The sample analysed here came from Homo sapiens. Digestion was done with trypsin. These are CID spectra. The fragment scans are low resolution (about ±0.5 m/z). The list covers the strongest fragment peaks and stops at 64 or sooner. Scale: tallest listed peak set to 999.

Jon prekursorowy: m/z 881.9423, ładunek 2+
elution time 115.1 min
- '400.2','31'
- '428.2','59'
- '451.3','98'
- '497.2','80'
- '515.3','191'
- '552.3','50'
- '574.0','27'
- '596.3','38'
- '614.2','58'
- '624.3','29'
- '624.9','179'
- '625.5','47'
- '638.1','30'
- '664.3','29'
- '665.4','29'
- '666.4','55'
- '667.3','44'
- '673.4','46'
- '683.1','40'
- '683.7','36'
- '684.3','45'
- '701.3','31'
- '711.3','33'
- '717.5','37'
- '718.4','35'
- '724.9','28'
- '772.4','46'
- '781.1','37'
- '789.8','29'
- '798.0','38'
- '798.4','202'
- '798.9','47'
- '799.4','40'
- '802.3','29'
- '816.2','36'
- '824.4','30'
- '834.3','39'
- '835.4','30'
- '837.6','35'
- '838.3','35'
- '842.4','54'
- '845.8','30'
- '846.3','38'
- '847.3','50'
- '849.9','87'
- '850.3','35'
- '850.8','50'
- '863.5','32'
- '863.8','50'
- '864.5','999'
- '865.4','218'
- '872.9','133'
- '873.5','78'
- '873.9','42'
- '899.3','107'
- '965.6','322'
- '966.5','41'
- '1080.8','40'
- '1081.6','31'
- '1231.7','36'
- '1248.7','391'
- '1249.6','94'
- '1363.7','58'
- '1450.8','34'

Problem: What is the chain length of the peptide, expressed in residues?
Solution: Residues: 14.

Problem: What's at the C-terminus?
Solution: Lysine, written K.

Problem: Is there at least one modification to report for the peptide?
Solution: Yes: a TMTpro tag on K14.

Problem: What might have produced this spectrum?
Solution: SPQSDPADTPTNTK[TMTpro]
Certainty: 0.99

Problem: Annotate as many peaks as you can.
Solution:
400.2,b4
451.3,y1
497.2,b5-18
515.3,b5
552.3,y2
624.9,y9^2
666.4,y3
798.4,b8
864.5,y5
865.4,y5 13C
872.9,parent-18^2
899.3,b9
965.6,y6
966.5,y6 13C
1231.7,y9-17
1248.7,y9
1249.6,y9 13C
1363.7,y10
1450.8,y11

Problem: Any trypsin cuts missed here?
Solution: No missed sites.